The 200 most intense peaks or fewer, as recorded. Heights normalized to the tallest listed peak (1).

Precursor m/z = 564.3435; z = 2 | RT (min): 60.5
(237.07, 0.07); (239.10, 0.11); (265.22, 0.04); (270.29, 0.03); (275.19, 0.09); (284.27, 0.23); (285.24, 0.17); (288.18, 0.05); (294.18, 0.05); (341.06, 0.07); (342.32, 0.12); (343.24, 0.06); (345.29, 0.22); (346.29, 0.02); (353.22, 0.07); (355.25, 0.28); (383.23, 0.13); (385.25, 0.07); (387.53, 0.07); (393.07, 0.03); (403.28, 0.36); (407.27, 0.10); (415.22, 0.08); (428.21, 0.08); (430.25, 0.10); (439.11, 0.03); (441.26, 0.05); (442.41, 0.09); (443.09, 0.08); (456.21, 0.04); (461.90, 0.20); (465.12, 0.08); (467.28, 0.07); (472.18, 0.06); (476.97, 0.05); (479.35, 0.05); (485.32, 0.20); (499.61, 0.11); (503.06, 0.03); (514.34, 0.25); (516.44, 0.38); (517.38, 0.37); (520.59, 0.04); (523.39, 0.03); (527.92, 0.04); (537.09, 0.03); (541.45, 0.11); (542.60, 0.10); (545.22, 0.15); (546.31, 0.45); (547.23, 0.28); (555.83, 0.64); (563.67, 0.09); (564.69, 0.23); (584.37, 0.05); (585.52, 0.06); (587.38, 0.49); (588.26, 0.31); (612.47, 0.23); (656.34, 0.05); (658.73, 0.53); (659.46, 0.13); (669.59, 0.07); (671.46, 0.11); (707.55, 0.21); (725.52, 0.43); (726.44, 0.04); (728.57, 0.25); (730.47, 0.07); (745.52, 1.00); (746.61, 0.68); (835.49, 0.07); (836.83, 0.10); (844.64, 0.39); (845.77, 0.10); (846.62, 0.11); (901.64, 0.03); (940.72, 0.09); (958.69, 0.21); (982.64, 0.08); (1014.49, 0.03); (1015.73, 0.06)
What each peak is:
mz,ion
745.52,y7
555.83,p-18(2+)
587.38,y5
725.52,b8
844.64,y8
516.44,y4
403.28,y3
612.47,b7
284.27,b3
707.55,b8-18
383.23,b4
541.45,b6
845.77,y8 iso1
275.19,y2
442.41,a5
385.25,y3-18
479.35,y9(2+)
726.44,b8 iso1
523.39,b6-18
Putative IDs: {"IGLVSAALQQK": "99%"}
Modifications: none | Elemental formula: C50H90N14O15 | Precursor error: +1.3 ppm | Bond coverage: 7 of 10 | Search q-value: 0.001 | Neutral mass: 1126.672 Da

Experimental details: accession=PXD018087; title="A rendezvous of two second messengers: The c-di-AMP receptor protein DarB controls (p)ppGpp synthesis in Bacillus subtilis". Source species: Bacillus subtilis subsp. subtilis str. 168. The study sought binding partners of the c-di-AMP receptor protein DarB in Bacillus subtilis. His-tagged DarB immobilised on a Ni-NTA column was incubated with B. subtilis crude extract, with an empty vector column as control. In vivo, Strep-tagged DarB or an empty vector was enriched from cells grown at low or high potassium, and co-eluting proteins were identified by LC-MS/MS of gel bands. Proteolysis was carried out with trypsin. The technique used to fragment the peptides was CID. Low-resolution MS/MS; allow 0.5 m/z on fragment masses.